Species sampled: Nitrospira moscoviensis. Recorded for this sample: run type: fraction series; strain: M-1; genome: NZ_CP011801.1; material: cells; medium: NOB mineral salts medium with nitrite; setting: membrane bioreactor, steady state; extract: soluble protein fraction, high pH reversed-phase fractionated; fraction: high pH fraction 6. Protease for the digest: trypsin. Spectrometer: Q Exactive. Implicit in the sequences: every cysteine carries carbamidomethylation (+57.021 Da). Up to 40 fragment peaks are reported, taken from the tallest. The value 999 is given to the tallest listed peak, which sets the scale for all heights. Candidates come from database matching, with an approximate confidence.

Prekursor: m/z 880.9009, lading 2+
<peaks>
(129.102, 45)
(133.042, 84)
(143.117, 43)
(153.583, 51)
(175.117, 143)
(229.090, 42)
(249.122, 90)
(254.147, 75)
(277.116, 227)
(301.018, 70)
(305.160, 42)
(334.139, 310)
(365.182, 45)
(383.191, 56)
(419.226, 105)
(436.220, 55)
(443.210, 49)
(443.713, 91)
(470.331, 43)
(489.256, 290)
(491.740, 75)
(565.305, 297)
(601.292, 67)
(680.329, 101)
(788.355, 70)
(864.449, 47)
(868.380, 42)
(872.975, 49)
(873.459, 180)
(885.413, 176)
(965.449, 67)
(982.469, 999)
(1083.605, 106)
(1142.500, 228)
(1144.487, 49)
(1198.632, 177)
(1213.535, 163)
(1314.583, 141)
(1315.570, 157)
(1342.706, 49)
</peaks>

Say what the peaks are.
175.117 = y1+ +R; 489.256 = y3+ +WQ; 788.355 = y6+ +PSD; 885.413 = y7+ +P; 443.210 = y7++; 982.469 = y8+ +P; 491.740 = y8++; 1142.500 = y9+ +C; 1213.535 = y10+ +A; 1314.583 = y11+ +T; 277.116 = b2+ +FE; 334.139 = b3+ +G; 868.380 = y7-NH3+; 965.449 = y8-NH3+; 601.292 = b6-H2O+; 249.122 = a2+; 133.042 = Imm-C(cam)

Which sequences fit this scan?
FEGLTACPPPSDWQR
Probability correct: 0.99

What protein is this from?
Mercuric reductase (merA, A0A0K2GIB4), residues 155 to 169.

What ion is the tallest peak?
m/z 982.469: y8+, the last 8 residues (PPPSDWQR), charge 1+.